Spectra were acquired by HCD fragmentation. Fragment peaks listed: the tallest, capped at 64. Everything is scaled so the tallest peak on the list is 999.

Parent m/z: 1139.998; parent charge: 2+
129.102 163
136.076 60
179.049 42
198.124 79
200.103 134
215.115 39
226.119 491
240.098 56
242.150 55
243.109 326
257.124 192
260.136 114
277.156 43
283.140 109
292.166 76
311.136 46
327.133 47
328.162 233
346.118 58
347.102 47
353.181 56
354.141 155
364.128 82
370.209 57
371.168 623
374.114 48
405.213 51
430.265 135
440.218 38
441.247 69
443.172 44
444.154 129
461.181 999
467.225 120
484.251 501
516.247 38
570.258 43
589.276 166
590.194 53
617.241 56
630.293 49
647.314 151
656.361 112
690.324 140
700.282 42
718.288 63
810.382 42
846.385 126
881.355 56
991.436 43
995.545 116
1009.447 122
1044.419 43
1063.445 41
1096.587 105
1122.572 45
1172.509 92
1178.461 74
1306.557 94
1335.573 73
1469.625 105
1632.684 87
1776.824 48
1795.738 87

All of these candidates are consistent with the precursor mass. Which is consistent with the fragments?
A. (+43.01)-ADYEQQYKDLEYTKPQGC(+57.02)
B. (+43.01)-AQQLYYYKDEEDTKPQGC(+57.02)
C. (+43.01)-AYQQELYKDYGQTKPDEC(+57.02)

Candidate B, (+43.01)-AQQLYYYKDEEDTKPQGC(+57.02). The counts of b and y ions that match are 5 for A, 16 for B and 1 for C.

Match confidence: very strong
Fragment ions: 179.049 (y1) | 364.128 (y3) | 461.181 (y4) | 589.276 (y5) | 690.324 (y6) | 1063.445 (y9) | 1178.461 (y10) | 1306.557 (y11) | 1469.625 (y12) | 1632.684 (y13) | 1795.738 (y14) | 243.109 (b2) | 371.168 (b3) | 484.251 (b4) | 647.314 (b5) | 810.382 (b6) | 346.118 (y3-H2O) | 347.102 (y3-NH3) | 443.172 (y4-H2O) | 444.154 (y4-NH3) | 354.141 (b3-NH3) | 467.225 (b4-NH3) | 630.293 (b5-NH3) | 215.115 (a2) | 198.124 (int(PQ-CO)) | 226.119 (int(PQ)) | 242.150 (int(QL)) | 257.124 (int(QQ)) | 277.156 (int(LY)) | 283.140 (int(PQG)) | 292.166 (int(YK)) | 327.133 (int(YY)) | 370.209 (int(QQL)) | 405.213 (int(QLY)) | 440.218 (int(LYY)) | 570.258 (int(YYKD)) | 136.076 (Y immonium)